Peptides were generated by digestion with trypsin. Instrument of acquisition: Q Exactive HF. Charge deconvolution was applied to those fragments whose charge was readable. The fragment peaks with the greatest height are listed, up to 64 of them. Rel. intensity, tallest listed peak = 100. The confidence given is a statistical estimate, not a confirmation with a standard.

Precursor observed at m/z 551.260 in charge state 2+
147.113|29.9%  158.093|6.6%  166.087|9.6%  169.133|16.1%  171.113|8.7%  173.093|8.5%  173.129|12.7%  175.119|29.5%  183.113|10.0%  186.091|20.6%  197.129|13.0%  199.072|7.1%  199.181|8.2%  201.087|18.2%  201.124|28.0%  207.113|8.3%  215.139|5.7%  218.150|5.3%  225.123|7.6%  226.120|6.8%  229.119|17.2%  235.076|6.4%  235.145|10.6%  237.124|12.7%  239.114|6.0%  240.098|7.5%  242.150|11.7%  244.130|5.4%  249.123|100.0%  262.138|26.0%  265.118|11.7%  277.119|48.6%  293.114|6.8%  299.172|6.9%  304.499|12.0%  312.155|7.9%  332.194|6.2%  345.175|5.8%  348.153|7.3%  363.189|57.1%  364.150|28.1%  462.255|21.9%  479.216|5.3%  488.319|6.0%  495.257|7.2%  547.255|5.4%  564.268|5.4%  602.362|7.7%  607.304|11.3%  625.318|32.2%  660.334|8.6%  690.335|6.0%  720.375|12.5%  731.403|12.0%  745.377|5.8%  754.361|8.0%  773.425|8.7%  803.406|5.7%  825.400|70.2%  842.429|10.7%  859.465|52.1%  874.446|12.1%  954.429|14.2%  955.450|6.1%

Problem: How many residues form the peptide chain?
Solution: Number of residues: 9.

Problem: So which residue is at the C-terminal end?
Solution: Lysine, K.

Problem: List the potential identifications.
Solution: FEAEYVTDK (very strong, 99%)

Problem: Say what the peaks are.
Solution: y1 at 147.113, int. EA-CO at 173.093, int. VT-CO at 173.129, int. VT-H2O at 183.113, int. EA at 201.087, int. VT at 201.124, y2-H2O at 244.130, a2 at 249.123, y2 at 262.138, int. EY-CO at 265.118, b2 at 277.119, int. EY at 293.114, y3-H2O at 345.175, b3 at 348.153, y3 at 363.189, int. AEY at 364.150, y4 at 462.255, int. YVTD at 479.216, y5-H2O at 607.304, y5 at 625.318, y6 at 754.361, y7 at 825.400, y8 at 954.429

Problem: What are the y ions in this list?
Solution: y1, y2, y3, y4, y5, y6, y7 and y8.

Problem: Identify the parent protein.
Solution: Motile sperm domain-containing protein 2 (MOSPD2, Q8NHP6), residues 20 to 28.